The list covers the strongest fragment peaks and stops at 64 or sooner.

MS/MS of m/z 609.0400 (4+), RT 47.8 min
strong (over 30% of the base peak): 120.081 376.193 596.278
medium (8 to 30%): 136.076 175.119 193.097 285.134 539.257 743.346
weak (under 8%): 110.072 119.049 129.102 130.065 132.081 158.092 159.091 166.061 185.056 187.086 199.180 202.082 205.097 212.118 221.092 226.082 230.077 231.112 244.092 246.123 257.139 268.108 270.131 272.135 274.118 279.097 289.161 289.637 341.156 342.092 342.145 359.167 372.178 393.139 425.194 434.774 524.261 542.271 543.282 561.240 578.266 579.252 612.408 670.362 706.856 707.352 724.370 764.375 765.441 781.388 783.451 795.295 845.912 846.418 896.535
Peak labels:
110.07  imm(H)
120.08  imm(F)
136.08  imm(Y)
158.09  y1-NH3
159.09  imm(W)
175.12  y1
193.10  int(GY-CO)
202.08  int(SN)
205.10  int(FG)
221.09  int(GY)
226.08  int(NE-H2O)
230.08  int(DN)
244.09  int(NE)
246.12  int(SW-CO)
257.14  int(HF-CO)
270.13  y4++
272.14  y2-NH3
274.12  int(SW)
279.10  int(YD)
285.13  int(HF)
289.16  y2
289.64  y5-H2O++
359.17  y3-NH3
372.18  y6++
376.19  y3
393.14  int(YDN)
539.26  y4
578.27  y5-H2O
579.25  y5-NH3
596.28  y5
743.35  y6
Assignment: (carb)-DHFVKLISWYDNEFGYSNR (90%)
Formula: C112H153N29O33 | Calculated monoisotopic mass: 2432.1186 Da | Error: +5.1 ppm | Cleavages seen: 6 of 18 | From protein: Glyceraldehyde-3-phosphate dehydrogenase (GAPDH, P04406) | Position in protein: 305-323 | Organism: Homo sapiens

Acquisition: The biological source of the sample is Homo sapiens. Precursors were fragmented using HCD.